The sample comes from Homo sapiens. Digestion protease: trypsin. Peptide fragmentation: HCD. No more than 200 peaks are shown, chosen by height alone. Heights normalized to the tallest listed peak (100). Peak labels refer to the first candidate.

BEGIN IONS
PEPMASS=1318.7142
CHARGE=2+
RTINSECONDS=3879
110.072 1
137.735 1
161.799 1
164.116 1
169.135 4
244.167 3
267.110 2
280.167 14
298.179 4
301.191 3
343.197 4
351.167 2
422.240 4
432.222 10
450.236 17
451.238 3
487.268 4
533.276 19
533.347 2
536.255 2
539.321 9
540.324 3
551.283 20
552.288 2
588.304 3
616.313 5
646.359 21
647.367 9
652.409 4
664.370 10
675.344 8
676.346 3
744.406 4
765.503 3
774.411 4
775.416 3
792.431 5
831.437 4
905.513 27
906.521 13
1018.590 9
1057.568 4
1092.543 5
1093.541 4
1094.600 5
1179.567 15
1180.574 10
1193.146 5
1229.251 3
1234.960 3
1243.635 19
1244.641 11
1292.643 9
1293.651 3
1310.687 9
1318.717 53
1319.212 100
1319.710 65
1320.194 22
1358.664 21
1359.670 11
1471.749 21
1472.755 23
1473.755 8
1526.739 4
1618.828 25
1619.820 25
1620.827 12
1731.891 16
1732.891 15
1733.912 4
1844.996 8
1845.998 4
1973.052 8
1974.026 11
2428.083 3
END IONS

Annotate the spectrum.
244.167 = y2, 301.191 = y3, 487.268 = y4, 616.313 = y5, 744.406 = y6, 1057.568 = y9, 1243.635 = y11, 1358.664 = y12, 1471.749 = y13, 1618.828 = y14, 1731.891 = y15, 1844.996 = y16, 1973.052 = y17, 351.167 = b4, 450.236 = b5, 551.283 = b6, 664.370 = b7, 792.431 = b8, 905.513 = b9, 1018.590 = b10, 432.222 = b5-H2O, 533.276 = b6-H2O, 646.359 = b7-H2O, 774.411 = b8-H2O, 422.240 = a5, 280.167 = internal-PVT-H2O, 298.179 = internal-PVT, 343.197 = internal-TLQ, 539.321 = internal-PVTLQ, 652.409 = internal-PVTLQL, 451.238 = b5 iso1, 540.324 = internal-PVTLQ iso1, 552.288 = b6 iso1, 647.367 = b7-H2O iso1, 775.416 = b8-H2O iso1, 906.521 = b9 iso1, 1244.641 = y11 iso1, 1359.670 = y12 iso1, 1472.755 = y13 iso1, 1473.755 = y13 iso2, 1619.820 = y14 iso1, 1620.827 = y14 iso2, 1732.891 = y15 iso1, 1845.998 = y16 iso1

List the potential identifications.
[-17.0265]-QAAPVTLQLLFLDGEEALKEWGPK
Confidence: 0.99